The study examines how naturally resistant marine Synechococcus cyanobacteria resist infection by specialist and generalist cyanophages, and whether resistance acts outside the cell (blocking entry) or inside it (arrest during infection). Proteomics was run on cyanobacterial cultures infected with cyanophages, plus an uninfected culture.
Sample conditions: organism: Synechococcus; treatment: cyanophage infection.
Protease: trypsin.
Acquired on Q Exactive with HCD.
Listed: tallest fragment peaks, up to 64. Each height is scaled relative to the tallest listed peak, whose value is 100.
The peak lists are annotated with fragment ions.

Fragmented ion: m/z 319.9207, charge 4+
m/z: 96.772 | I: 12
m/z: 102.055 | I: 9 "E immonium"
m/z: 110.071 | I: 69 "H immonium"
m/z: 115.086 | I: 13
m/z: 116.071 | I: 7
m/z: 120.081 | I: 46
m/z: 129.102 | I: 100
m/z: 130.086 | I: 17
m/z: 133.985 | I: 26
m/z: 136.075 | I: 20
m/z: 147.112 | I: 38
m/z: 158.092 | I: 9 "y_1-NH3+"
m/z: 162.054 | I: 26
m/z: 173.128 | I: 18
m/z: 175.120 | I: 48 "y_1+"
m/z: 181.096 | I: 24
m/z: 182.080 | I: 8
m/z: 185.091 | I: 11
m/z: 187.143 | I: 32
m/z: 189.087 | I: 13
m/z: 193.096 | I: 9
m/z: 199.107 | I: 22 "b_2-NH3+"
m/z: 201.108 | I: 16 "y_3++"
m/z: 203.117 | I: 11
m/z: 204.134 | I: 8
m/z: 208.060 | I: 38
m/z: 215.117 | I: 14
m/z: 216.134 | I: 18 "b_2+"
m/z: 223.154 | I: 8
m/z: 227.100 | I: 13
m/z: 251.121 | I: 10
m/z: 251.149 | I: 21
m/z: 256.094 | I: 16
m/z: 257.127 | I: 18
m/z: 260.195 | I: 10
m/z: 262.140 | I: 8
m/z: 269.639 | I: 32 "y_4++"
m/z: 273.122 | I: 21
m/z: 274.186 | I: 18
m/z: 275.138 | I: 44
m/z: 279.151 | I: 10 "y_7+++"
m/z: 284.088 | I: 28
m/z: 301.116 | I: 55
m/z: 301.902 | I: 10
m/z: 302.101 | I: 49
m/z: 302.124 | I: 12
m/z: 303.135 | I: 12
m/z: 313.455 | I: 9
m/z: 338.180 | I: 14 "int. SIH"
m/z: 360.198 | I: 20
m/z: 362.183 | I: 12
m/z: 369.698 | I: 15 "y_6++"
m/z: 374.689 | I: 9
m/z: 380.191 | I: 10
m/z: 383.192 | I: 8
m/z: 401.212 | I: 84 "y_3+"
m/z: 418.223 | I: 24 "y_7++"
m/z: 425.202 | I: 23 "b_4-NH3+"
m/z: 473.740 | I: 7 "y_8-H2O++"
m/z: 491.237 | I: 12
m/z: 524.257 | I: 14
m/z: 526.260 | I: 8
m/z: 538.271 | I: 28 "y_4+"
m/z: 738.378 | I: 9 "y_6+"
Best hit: SKPEPSIHPER
Confidence in the match: confident
Mods: none
Calculated mass: 1275.6571 Da
Precursor error: -2.7 ppm
Matched intensity: 32%
Bond coverage: 6 of 10
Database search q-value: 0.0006
Order not fixed by the main ion series: S1-K2, P3-E4, S6-I7, P9-E10